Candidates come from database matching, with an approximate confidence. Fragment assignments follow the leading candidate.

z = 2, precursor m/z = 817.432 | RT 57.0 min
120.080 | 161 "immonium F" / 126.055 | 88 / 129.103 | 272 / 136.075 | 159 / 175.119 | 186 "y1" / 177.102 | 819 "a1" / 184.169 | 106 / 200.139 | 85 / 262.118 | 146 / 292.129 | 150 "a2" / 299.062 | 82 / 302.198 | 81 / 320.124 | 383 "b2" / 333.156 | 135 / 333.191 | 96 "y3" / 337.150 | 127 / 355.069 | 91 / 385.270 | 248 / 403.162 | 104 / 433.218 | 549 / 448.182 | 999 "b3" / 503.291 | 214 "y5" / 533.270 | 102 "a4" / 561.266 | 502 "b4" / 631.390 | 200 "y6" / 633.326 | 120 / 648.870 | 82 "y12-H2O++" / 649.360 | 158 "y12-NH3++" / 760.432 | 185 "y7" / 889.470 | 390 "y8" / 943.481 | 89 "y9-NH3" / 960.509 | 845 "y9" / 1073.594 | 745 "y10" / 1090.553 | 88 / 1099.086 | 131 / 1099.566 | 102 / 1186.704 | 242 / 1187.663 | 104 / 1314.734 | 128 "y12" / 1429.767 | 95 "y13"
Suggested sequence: (+57.02)-FDQLLAEEKGISAR
Certainty: 85%
Mods: carbamidomethylation on the N-terminus
Chemical formula: C71H116N20O24
Bonds covered: 11 of 13
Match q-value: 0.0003
Source protein: Myosin-10 (Myh10, Q61879)
Protein positions: 1453-1466
Organism: Mus musculus
Order taken from the database: G10-I11, S12-A13

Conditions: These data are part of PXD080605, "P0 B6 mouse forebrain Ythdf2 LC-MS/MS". Derived from Mus musculus. Sample conditions: strain: C57BL/6; material: forebrain; time: postnatal day 0; genotype: Mettl14 conditional knockout (Nestin-Cre); treatment: Ythdf2 antibody pull-down; extract: co-immunoprecipitation, in-gel digest. Peptides were produced with trypsin as the protease. The instrument in this experiment was Q Exactive Plus; ions were fragmented by HCD.